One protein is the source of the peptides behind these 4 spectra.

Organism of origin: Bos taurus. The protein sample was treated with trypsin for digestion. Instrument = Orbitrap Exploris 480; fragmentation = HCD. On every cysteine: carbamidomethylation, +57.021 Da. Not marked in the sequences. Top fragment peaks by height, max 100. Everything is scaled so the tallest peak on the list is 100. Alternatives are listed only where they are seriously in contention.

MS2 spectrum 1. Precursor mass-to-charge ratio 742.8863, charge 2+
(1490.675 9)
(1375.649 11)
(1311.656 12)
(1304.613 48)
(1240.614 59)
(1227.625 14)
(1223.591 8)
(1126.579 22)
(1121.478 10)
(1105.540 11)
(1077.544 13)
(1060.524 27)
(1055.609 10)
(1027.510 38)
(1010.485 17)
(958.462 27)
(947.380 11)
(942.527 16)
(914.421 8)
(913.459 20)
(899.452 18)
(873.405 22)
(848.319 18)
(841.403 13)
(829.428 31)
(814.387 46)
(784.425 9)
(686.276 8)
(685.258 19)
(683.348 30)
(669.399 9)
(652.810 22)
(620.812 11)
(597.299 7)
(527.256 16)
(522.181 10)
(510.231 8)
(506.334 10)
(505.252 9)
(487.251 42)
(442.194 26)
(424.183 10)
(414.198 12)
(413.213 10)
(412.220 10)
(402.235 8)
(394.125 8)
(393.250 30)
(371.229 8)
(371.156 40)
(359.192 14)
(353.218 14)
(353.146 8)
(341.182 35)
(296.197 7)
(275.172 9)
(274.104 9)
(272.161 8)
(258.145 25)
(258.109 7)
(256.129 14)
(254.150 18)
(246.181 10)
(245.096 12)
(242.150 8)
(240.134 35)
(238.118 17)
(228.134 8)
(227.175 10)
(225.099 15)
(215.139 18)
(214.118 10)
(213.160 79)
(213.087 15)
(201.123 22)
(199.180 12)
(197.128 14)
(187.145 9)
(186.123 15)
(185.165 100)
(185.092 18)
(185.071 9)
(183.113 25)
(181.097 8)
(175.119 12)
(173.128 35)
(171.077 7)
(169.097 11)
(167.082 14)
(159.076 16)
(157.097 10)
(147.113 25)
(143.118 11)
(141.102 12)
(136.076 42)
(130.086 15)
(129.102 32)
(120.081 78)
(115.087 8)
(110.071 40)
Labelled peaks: 147.113: y1 | 246.181: y2 | 393.250: y3 | 506.334: y4 | 669.399: y5 | 784.425: y6 | 899.452: y7 | 1027.510: y8 | 1126.579: y9 | 1227.625: y10 | 258.145: b3 | 359.192: b4 | 129.102: y1-H2O | 130.086: y1-NH3 | 1010.485: y8-NH3 | 505.252: y8-H2O²⁺ | 240.134: b3-H2O | 341.182: b4-H2O | 394.125: int. DDY | 522.181: int. QDDY | 120.081: immonium F | 136.076: immonium Y
Likeliest peptide: GSLTVQDDYIFVK (secure, 99%)

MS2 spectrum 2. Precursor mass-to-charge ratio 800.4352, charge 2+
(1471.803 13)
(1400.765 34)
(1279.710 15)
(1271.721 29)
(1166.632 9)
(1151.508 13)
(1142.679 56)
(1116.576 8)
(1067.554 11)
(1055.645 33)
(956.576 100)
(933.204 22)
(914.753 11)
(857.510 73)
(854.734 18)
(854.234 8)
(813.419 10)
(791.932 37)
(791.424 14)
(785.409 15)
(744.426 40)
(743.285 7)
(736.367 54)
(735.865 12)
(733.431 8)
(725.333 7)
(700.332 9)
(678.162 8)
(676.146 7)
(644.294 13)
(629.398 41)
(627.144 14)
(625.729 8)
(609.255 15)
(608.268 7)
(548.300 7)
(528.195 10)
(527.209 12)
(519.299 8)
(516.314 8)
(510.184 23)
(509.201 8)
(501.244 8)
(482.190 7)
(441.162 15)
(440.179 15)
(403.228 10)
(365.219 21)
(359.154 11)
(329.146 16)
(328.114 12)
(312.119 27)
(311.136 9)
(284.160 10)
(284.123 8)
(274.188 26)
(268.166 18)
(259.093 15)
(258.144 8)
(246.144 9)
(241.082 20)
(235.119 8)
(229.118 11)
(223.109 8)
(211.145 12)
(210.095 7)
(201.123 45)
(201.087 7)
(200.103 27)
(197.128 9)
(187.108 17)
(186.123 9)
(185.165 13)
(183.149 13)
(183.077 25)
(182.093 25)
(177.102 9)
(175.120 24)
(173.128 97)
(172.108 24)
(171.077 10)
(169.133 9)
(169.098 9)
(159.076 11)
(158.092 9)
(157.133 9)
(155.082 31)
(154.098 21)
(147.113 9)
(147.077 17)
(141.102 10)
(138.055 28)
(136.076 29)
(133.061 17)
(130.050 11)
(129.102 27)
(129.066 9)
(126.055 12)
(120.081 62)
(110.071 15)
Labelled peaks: 175.120: y1 | 274.188: y2 | 403.228: y3 | 516.314: y4 | 629.398: y5 | 744.426: y6 | 857.510: y7 | 956.576: y8 | 1055.645: y9 | 1142.679: y10 | 1271.721: y11 | 1400.765: y12 | 1471.803: y13 | 200.103: b2 | 329.146: b3 | 644.294: b6 | 158.092: y1-NH3 | 182.093: b2-H2O | 183.077: b2-NH3 | 311.136: b3-H2O | 312.119: b3-NH3 | 440.179: b4-H2O | 441.162: b4-NH3 | 527.209: b5-H2O | 528.195: b5-NH3 | 172.108: a2 | 791.424: parent-H2O²⁺ | 169.098: int. SV-H2O | 187.108: int. SV | 201.087: int. AE | 201.123: int. ID-CO | 229.118: int. ID | 241.082: int. EE-H2O | 259.093: int. EE
Likeliest peptide: QAEESVVIDILEVR (secure, 99%)

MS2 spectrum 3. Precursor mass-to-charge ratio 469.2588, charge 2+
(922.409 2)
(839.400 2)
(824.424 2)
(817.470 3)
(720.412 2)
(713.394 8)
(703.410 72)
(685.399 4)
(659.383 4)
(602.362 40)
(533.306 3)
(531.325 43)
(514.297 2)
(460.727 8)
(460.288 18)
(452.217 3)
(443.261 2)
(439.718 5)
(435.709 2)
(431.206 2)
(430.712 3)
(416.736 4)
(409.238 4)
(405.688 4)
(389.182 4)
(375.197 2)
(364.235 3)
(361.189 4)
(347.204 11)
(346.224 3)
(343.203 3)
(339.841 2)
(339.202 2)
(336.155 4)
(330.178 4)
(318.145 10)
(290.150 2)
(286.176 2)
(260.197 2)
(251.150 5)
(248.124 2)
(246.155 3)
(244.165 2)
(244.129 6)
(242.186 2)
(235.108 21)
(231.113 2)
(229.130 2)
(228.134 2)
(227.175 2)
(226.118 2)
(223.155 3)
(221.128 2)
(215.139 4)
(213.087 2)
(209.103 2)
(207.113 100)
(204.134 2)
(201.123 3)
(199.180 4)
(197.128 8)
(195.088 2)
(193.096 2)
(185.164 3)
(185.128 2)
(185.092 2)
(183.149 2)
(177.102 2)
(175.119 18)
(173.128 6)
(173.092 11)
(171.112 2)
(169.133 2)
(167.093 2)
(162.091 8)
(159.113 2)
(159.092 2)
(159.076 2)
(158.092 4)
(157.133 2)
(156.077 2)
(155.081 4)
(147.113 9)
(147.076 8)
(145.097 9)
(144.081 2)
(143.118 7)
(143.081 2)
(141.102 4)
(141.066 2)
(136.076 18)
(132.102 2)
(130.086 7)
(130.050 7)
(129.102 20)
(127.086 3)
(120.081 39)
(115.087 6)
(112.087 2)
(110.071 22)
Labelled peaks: 175.119: y1 | 246.155: y2 | 347.204: y3 | 460.288: y4 | 531.325: y5 | 602.362: y6 | 703.410: y7 | 235.108: b2 | 336.155: b3 | 158.092: y1-NH3 | 229.130: y2-NH3 | 330.178: y3-NH3 | 443.261: y4-NH3 | 514.297: y5-NH3 | 685.399: y7-H2O | 343.203: y7-H2O²⁺ | 416.736: y8-H2O²⁺ | 318.145: b3-H2O | 389.182: b4-H2O | 207.113: a2 | 115.087: int. AA-CO | 143.081: int. AA | 145.097: int. TA-CO | 155.081: int. TA-H2O | 157.133: int. AL-CO | 173.092: int. TA | 185.128: int. AL | 197.128: int. LT-H2O | 215.139: int. LT | 226.118: int. TAA-H2O | 244.129: int. TAA | 286.176: int. ALT | 112.087: immonium R-NH3 | 120.081: immonium F
Likeliest peptide: SFTAALTAR (secure, 99%)

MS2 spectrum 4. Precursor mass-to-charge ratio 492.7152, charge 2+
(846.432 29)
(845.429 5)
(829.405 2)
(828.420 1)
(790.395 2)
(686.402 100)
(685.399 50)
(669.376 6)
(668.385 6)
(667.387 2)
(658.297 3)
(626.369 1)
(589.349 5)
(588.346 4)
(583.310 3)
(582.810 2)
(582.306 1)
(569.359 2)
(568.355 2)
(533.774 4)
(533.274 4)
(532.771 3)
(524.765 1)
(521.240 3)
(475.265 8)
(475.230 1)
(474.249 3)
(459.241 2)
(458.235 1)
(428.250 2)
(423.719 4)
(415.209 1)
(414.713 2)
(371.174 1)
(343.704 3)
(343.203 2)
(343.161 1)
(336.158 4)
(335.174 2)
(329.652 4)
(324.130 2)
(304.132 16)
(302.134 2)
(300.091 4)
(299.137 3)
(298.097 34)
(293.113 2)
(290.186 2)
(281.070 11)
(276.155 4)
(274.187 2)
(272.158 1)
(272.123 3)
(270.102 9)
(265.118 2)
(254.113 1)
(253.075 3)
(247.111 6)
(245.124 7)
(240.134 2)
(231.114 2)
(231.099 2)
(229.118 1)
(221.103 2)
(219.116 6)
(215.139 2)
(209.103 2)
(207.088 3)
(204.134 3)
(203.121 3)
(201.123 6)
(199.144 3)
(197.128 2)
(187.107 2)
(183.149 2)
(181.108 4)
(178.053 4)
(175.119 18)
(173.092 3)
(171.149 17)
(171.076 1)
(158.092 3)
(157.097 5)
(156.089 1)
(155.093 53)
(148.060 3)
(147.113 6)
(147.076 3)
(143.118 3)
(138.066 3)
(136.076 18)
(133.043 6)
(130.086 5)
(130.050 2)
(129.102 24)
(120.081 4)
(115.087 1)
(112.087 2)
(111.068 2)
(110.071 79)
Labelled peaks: 147.113: y1 | 204.134: y2 | 335.174: y3 | 521.240: y5 | 658.297: y6 | 329.652: y6²⁺ | 129.102: y1-H2O | 130.086: y1-NH3 | 187.107: y2-NH3 | 299.137: a2 | 110.071: immonium H | 136.076: immonium Y
Likeliest peptide: YYHADMGK (probable, 95%)
Further peaks fit a co-eluting peptide: HCPLGGSVR (2+, m/z 491.75): 175.119: y1 | 274.187: y2 | 298.097: b2 | 475.265: y5 | 588.346: y6 | 685.399: y7 | 845.429: y8

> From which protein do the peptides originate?
VPS10 domain-containing receptor SorCS2 (SORCS2, A0A3Q1MCZ0).

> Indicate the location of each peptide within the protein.
YYHADMGK (166-173), GSLTVQDDYIFVK (343-355), QAEESVVIDILEVR (434-447), SFTAALTAR (687-695).

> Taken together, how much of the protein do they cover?
Sequence coverage: 44/1157 residues, 4%.